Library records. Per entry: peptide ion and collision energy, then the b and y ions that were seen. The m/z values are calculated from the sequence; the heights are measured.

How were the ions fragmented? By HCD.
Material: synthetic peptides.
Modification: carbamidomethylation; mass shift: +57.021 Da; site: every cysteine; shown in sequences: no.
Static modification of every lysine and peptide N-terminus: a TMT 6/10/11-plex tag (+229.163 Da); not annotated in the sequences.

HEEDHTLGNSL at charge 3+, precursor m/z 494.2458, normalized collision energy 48
110.071 100 imm. H
132.102 30 y1
184.118 8 b1++
219.134 12 y2
248.639 3 b2++
313.161 4 b3++
367.229 63 b1
370.674 17 b4++
439.204 27 b5++
489.728 7 b6++
496.272 16 b2
574.780 1 b8++
625.314 15 b3
740.341 60 b4
877.400 2 b5

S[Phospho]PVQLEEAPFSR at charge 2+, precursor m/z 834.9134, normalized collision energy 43
175.119 87 y1
262.151 31 y2
397.169 57 b1
409.219 5 y3
506.272 65 y4
577.309 100 y5
593.290 12 b3
706.352 28 y6
721.348 12 b4
835.394 20 y7
948.479 20 y8
1076.537 9 y9
1175.605 5 y10
1272.658 25 y11

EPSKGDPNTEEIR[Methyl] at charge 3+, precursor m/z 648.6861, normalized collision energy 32
189.135 10 y1
302.219 23 y2
359.213 15 b1
431.261 3 y3
450.781 1 b4++
536.806 100 b6++
642.353 2 b8++
692.877 1 b9++
757.399 3 b10++
793.423 8 y12++
821.920 10 b11++
872.447 25 y7
878.462 2 b12++

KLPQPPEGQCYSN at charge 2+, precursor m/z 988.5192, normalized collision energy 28
220.093 2 y2
383.156 3 y3
543.187 6 y4
587.428 22 b1
624.889 18 b7++
653.400 3 b8++
671.245 1 y5
700.512 41 b2
717.429 16 b9++
728.267 4 y6
797.445 31 b10++
878.976 30 b11++
922.492 30 b12++
925.624 100 b4
954.362 6 y8
1022.676 2 b5
1051.415 65 y9
1248.772 5 b7
1276.526 8 y11
1305.793 2 b8
1389.610 2 y12
1433.852 3 b9

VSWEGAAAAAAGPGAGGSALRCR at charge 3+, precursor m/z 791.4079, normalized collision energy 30
175.119 62 y1
246.129 10 y3++
302.671 6 y4++
329.239 92 b1
335.150 25 y2
338.190 8 y5++
381.706 6 y6++
410.216 8 y7++
416.271 48 b2
438.727 13 y8++
474.246 17 y9++
502.756 4 y10++
551.283 98 y11++
579.793 100 y12++
602.350 33 b3
604.335 4 y4
615.312 50 y13++
650.831 33 y14++
675.372 6 y5
686.349 21 y15++
721.868 25 y16++
731.393 58 b4
757.386 21 y17++
762.404 6 y6
788.414 88 b5
792.905 15 y18++

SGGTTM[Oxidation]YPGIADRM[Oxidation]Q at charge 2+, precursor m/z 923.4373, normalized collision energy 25
294.112 7 y2
317.202 29 b1
374.224 7 b2
431.245 7 b3
450.213 100 y3
532.293 14 b4
633.341 14 b5
636.277 14 y5
776.885 29 b13++
780.376 21 b6
850.403 36 b14++
903.435 50 y8
943.439 57 b7
1066.499 14 y9
1210.598 14 b10
1281.635 7 b11
1396.662 36 b12

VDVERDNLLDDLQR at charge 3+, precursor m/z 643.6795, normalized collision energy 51
175.119 77 y1
303.178 10 y2
329.239 19 b1
414.742 3 b5++
416.262 50 y3
444.266 100 b2
472.256 12 b6++
529.277 17 b7++
531.289 22 y4
543.334 27 b3
585.819 4 b8++
642.361 1 b9++
646.315 10 y5
672.377 18 b4
699.875 3 b10++
743.386 1 y12++
757.388 4 b11++
759.400 7 y6
943.505 1 b6
986.527 5 y8
1057.548 1 b7
1101.553 1 y9

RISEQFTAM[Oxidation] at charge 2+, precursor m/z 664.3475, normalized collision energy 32
166.053 68 y1
237.090 32 y2
338.138 8 y3
358.219 11 b4++
386.271 9 b1
422.248 25 b5++
495.782 40 b6++
546.306 100 b7++
581.825 71 b8++
715.430 16 b4
843.489 26 b5
990.557 26 b6
1091.605 24 b7
1162.642 24 b8

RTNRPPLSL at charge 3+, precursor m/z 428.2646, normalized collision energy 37
132.102 100 y1
193.639 25 b1++
219.134 92 y2
244.163 8 b2++
301.185 25 b3++
332.218 17 y3
379.235 50 b4++
427.762 8 b5++
429.271 8 y4
476.288 17 b6++
526.324 33 y5
532.830 17 b7++
576.346 8 b8++
601.362 8 b3

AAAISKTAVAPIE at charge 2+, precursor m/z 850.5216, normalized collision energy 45
148.060 5 y1
261.145 16 y2
301.207 57 b1
358.197 12 y3
372.244 67 b2
429.234 2 y4
443.282 100 b3
500.831 26 b6++
551.355 56 b7++
556.366 42 b4
586.874 43 b8++
636.408 12 b9++
643.398 18 b5
671.927 2 b10++
1000.656 5 b6
1101.703 4 b7
1172.740 2 b8

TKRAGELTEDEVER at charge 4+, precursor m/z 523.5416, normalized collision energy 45
175.119 100 y1
282.197 4 b3+++
304.162 26 y2
324.883 7 b5+++
331.218 5 b1
344.742 8 b2++
367.898 46 b6+++
403.230 45 y3
405.592 7 b7+++
422.792 3 b3++
439.275 7 b8+++
482.289 15 b9+++
486.821 6 b5++
520.631 56 b10+++
532.273 58 y4
551.343 33 b6++
563.646 7 b11+++
607.885 10 b7++
639.682 4 b13+++
647.299 44 y5
658.409 7 b8++
722.930 5 b9++
776.342 24 y6
780.443 37 b10++
844.965 5 b11++
877.390 16 y7
990.474 5 y8
1247.575 2 y11

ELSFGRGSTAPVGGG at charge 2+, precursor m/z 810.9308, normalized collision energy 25
133.061 1 y2
190.082 3 y3
289.151 3 y4
359.213 40 b1
386.203 74 y5
457.241 11 y6
458.236 2 y11++
472.297 21 b2
532.290 4 b8++
558.288 2 y7
559.329 10 b3
582.814 10 b9++
618.333 32 b10++
666.859 19 b11++
706.397 6 b4
716.393 100 b12++
744.904 50 b13++
763.419 2 b5
773.415 32 b14++
858.443 2 y10
1149.565 11 y13
1164.621 4 b9
1235.658 21 b10
1262.649 12 y14